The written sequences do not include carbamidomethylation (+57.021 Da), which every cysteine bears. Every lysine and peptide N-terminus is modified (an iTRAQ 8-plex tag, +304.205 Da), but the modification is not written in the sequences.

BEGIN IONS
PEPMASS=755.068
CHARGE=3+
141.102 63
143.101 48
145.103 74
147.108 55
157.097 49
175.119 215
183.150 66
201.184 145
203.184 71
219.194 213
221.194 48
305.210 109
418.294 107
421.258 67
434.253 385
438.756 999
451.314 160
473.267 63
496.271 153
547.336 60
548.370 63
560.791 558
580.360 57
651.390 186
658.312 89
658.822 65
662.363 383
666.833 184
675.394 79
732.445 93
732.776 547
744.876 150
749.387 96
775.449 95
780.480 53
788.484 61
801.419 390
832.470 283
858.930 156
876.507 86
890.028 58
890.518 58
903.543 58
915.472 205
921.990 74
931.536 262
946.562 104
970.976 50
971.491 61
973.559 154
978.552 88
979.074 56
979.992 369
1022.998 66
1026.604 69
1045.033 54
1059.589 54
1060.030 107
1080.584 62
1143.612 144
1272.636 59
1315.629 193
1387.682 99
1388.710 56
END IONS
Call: EIDIGVPDEN[Deamidated]GRLEVFR
ID confidence: near certain, 99%
Alternative assignments: none in contention
Mods: deamidation on N10; Theoretical neutral mass: 2262.1799 Da; Matched intensity: 60%; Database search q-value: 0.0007; Taxon: Phaeodactylum tricornutum
Interpreted peaks:
* 175.119 = y1
* 421.258 = y3
* 876.507 = y7
* 438.756 = y7++
* 496.271 = y8++
* 560.791 = y9++
* 666.833 = y11++
* 744.876 = y13++
* 801.419 = y14++
* 858.930 = y15++
* 915.472 = y16++
* 434.253 = b1
* 547.336 = b2
* 662.363 = b3
* 775.449 = b4
* 832.470 = b5
* 931.536 = b6
* 1143.612 = b8
* 1387.682 = b10
* 921.990 = b14++
* 971.491 = b15++
* 1045.033 = b16++
* 1315.629 = y11-NH3
* 658.312 = y11-NH3++
* 903.543 = a6
* 749.387 = prec-NH3+++
* 157.097 = int GV
* 305.210 = whole tag

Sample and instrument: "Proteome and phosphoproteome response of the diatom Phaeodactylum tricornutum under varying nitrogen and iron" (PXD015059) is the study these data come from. Species of origin: Phaeodactylum tricornutum. Conditions of this sample: material: cells. Protein digestion was performed with trypsin. These spectra were measured on LTQ Orbitrap Velos.